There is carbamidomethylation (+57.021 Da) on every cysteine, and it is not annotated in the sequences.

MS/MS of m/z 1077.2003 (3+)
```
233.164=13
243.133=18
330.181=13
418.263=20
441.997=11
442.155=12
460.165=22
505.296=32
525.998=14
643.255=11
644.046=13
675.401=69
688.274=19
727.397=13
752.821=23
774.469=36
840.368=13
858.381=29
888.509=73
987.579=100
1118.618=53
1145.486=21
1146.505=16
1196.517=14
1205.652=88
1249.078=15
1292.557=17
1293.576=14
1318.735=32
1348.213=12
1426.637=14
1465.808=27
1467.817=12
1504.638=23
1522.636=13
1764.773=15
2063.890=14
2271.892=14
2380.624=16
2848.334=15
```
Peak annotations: 418.26 y(4); 505.30 y(5) +S; 675.40 y(7) +GL; 774.47 y(8) +V; 888.51 y(9) +N; 987.58 y(10) +V; 1118.62 y(11) +M; 1205.65 y(12) +S; 1318.74 y(13) +L; 1465.81 y(14) +F; 460.17 b(5); 688.27 b(7) +VE; 858.38 b(9) +GL; 1145.49 b(12) +TDA; 1292.56 b(13) +F; 1522.64 b(15) +TE; 1764.77 b(17) +LE; 442.16 b(5)-18; 840.37 b(9)-18; 1504.64 b(15)-18; 243.13 EL internal
Best hit: SADGEVEGLTDAFTELEFLSMVNVGLSSLAK
Probability correct: 99%
Other possibilities: -
Elemental formula: C141H225N33O51S
Monoisotopic mass: 3228.5748 Da
Mass error: +1.3 ppm
Matched intensity: 73%

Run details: Taxonomy: Sparus aurata. Gilthead seabream were exposed to mild and more intense levels of different stressors (overcrowding, repeated net-handling, hypoxia) in triplicate tanks, with four fish per tank sampled. Skin mucus proteomes were profiled by shotgun proteomics to find minimally invasive stress biomarkers and stress-related pathway changes. Recorded for this sample: material: skin mucus; treatment: hypoxia. The sample was digested using trypsin. The mass spectrometer was Q Exactive.